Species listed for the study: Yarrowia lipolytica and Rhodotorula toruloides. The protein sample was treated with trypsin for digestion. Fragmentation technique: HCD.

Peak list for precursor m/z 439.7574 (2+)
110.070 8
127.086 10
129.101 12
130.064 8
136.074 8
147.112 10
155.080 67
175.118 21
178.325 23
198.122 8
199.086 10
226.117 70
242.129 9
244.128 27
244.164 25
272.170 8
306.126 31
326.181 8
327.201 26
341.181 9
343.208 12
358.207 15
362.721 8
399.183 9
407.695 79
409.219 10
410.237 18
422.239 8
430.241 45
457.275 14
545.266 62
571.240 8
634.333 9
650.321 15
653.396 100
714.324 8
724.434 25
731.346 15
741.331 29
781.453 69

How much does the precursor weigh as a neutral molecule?
877.500 Da, which is the difference m/z − 1.00728 multiplied by 2.

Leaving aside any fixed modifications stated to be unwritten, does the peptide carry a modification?
No modification to report.

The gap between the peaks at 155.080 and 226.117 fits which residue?
The separation is 71.037, consistent with alanine (A) at residue mass 71.037.

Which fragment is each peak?
- y1 +K, 147.112
- y2 +P, 244.164
- y3 +N, 358.207
- y4 +V, 457.275
- y6 +PV, 653.396
- y6++, 327.201
- y7 +A, 724.434
- y7++, 362.721
- y8 +G, 781.453
- b2 +PG, 155.080
- b3 +A, 226.117
- b5 +PV, 422.239
- y1-H2O, 129.101
- y3-NH3, 341.181
- a2, 127.086
- a3, 198.122
- int. PVVN, 410.237

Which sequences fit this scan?
PGAPVVNPK (confidence 0.99)

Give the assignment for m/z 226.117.
m/z 226.117, ion b3, the first 3 residues (PGA), charge 1+.

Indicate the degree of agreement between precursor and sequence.
Compared with the calculated m/z (439.7584), the error amounts to -2.2 ppm.

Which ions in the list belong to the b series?
b2, b3 and b5.